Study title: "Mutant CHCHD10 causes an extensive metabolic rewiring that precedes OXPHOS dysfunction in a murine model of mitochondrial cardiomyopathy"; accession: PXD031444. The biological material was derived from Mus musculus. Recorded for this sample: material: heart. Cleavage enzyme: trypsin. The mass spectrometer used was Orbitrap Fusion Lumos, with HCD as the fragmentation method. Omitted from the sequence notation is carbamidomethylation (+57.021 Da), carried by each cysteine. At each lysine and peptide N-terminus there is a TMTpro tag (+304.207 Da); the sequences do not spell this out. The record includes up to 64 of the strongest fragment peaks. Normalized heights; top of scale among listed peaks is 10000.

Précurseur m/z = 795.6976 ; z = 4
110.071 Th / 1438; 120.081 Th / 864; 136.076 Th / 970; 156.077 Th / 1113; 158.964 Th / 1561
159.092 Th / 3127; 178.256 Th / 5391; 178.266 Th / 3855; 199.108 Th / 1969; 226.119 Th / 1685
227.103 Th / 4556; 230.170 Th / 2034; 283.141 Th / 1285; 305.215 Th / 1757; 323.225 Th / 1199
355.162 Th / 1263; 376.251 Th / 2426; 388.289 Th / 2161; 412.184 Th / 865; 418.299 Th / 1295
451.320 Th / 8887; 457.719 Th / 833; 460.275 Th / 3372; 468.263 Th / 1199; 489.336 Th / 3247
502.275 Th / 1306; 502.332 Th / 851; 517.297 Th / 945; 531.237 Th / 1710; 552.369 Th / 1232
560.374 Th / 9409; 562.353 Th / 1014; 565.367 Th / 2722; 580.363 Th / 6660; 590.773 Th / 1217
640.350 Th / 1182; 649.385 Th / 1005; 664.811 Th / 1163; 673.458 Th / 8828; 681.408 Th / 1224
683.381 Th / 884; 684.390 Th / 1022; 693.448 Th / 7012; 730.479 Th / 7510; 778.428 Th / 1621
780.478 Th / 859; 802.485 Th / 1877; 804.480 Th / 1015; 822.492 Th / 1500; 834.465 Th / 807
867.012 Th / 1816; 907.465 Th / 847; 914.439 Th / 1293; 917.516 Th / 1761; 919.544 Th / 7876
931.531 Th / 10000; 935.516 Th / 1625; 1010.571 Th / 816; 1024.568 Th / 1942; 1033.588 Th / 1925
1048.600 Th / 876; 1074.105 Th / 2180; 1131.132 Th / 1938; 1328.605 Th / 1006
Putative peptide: ALAIGPQESKEEWVNPELEK, probability 99%
Theoretical neutral mass: 3178.7696 Da
Intensity explained: 71%
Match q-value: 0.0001
From protein: Rab11 family-interacting protein 5 (Rab11fip5, Q6ZQ33)
Protein positions: 957-976
Taxon: Mus musculus
Observed mass: 3178.761 Da
What each peak is:
immonium W 159.092
internal PE-CO 199.108
internal PQ 226.119
internal PE 227.103
internal GPQ 283.141
whole tag 305.215
internal PQE 355.162
b1 376.251
internal GPQE 412.184
y1 451.320
y5^2 460.275
b2 489.336
y6^2 517.297
b3 560.374
y2-H2O 562.353
y2 580.363
internal ESK 649.385
b4 673.458
y3 693.448
b5 730.479
internal ESKE 778.428
b10^2 802.485
y4-H2O 804.480
y4 822.492
b11^2 867.012
y5 919.544
b12^2 931.531
y19^3 935.516
b13^2 1024.568
y6 1033.588
b14^2 1074.105
b15^2 1131.132